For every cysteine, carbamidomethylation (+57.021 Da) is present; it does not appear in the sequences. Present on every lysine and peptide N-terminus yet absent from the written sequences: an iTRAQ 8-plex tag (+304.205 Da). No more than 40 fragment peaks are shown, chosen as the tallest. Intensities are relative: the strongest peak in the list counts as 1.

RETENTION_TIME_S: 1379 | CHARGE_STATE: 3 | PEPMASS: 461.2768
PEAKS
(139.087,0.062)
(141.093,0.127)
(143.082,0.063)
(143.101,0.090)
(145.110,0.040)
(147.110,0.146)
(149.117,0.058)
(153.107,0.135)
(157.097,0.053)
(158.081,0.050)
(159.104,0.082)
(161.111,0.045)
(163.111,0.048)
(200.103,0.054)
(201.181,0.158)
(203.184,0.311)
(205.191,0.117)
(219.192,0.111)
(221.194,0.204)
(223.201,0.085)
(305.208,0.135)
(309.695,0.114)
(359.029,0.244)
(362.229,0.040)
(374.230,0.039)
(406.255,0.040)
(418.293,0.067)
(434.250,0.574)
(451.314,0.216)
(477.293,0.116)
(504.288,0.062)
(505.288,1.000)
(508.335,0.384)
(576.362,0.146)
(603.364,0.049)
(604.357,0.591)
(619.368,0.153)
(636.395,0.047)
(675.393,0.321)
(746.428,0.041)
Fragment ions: [(451.31, "y1"), (508.34, "y2"), (636.40, "y3"), (434.25, "b1"), (505.29, "b2"), (604.36, "b3"), (675.39, "b4"), (746.43, "b5"), (619.37, "y3-NH3"), (406.26, "a1"), (477.29, "a2"), (576.36, "a3"), (143.08, "int AA"), (200.10, "int AQ"), (305.21, "cleaved tag")]
Possible peptides:
1) EAVAAQGK (0.99)
Modifications: only the fixed ones
Calculated monoisotopic mass: 1380.8186 Da
Matched intensity: 60%
Bonds covered: 7 of 7
Observed mass: 1380.809 Da
Residues the ladder does not order: none

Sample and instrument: The sample is from Sus scrofa domesticus. Experimental condition: run type: fraction series; strain: Duroc x Landrace x Large White crossbred; material: longissimus dorsi skeletal muscle; multiplexed diets: control (1.31% lysine), lysine deficiency (0.83% lysine), lysine rescue, pooled reference; fraction: 8. Cleaved with trypsin. For these measurements the instrument was Orbitrap Fusion and fragmentation was done by HCD.